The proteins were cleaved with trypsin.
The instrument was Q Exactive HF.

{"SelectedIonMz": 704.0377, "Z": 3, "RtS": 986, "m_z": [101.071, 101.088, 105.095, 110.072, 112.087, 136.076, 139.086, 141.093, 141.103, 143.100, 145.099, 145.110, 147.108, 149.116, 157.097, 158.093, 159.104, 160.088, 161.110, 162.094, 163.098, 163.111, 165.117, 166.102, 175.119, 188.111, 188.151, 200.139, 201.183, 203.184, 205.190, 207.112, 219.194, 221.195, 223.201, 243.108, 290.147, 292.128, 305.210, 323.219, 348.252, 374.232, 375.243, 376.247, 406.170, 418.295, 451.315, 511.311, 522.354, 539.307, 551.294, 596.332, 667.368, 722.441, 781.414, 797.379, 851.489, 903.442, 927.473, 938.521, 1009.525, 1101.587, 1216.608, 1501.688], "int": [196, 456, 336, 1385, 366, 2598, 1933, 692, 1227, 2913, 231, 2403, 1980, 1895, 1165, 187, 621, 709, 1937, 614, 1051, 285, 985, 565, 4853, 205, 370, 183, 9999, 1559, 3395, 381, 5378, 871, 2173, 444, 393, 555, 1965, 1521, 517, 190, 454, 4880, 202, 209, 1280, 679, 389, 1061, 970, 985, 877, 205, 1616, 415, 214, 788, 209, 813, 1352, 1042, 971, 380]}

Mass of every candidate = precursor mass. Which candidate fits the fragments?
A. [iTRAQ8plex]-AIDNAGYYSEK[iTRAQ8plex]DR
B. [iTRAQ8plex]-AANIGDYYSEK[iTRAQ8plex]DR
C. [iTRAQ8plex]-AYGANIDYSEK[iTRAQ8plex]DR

The answer is C. The number of matched b and y ions is 9 for A, 9 for B and 14 for C.

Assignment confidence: 0.99
Peak annotations: 376.247 [b1], 175.119 [y1], 136.076 [Y immonium], 305.210 [whole tag], 781.414 [b5], 1009.525 [b7], 539.307 [b2], 1101.587 [y6], 596.332 [b3], 1216.608 [y7], 551.294 [y6^2], 667.368 [b4], 938.521 [y5], 511.311 [a2], 292.128 [internal YGA], 348.252 [a1], 243.108 [internal GAN], 290.147 [y2], 112.087 [R-NH3 immonium], 851.489 [y4], 722.441 [y3], 406.170 [internal YGAN], 158.093 [y1-NH3]